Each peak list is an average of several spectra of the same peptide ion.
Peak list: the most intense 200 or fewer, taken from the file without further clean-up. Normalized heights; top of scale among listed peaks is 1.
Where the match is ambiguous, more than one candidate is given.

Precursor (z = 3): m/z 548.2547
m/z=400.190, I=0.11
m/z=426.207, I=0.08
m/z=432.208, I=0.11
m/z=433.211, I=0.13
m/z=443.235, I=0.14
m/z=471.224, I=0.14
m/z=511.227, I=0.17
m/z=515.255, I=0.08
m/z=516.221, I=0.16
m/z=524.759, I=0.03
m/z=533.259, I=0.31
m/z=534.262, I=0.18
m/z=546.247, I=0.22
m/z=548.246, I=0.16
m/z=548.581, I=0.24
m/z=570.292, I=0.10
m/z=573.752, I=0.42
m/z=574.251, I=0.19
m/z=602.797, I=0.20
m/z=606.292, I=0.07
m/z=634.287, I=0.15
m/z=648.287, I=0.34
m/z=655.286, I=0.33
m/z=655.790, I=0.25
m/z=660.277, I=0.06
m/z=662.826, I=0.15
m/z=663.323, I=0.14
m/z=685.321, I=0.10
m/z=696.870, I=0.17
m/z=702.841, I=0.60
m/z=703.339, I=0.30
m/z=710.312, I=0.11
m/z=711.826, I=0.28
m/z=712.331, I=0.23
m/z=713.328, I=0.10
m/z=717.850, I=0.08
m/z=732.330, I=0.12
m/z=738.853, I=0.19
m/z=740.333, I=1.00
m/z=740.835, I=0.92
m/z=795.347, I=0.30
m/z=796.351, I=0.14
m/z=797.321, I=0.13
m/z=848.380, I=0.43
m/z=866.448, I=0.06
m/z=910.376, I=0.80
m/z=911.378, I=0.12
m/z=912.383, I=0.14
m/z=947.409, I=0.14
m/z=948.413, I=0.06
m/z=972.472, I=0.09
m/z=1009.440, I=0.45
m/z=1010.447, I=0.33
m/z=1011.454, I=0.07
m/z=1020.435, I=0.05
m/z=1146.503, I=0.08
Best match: YGLYHVDFDTQER
Estimated confidence: confident
Modified residues: none | Order taken from the database: Q11-R13
Fragment assignments: 740.333: y_12++ | 740.835: y_12++ M+1 | 910.376: y_7 | 1009.440: y_8 | 848.380: b_7 | 573.752: y_9++ | 648.287: y_5 | 655.286: y_10++ | 1010.447: y_8 M+1 | 533.259: y_4 | 795.347: y_6 | 711.826: y_11++ | 655.790: y_10++ M+1 | 548.581: parent+++ M+1 | 712.331: y_11++ M+1 | 574.251: y_9++ M+1 | 534.262: y_4 M+1 | 548.246: parent+++ | 634.287: b_5 | 796.351: y_6 M+1 | 471.224: internal-GLYH | 911.378: y_7 M+1 | 432.208: y_3 | 400.190: internal-YHV | 515.255: y_4-H2O | 1146.503: y_9 | 606.292: a_5 | 1011.454: y_8 M+2

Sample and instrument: The biological source of the sample is Zea mays. Fragmented using CID.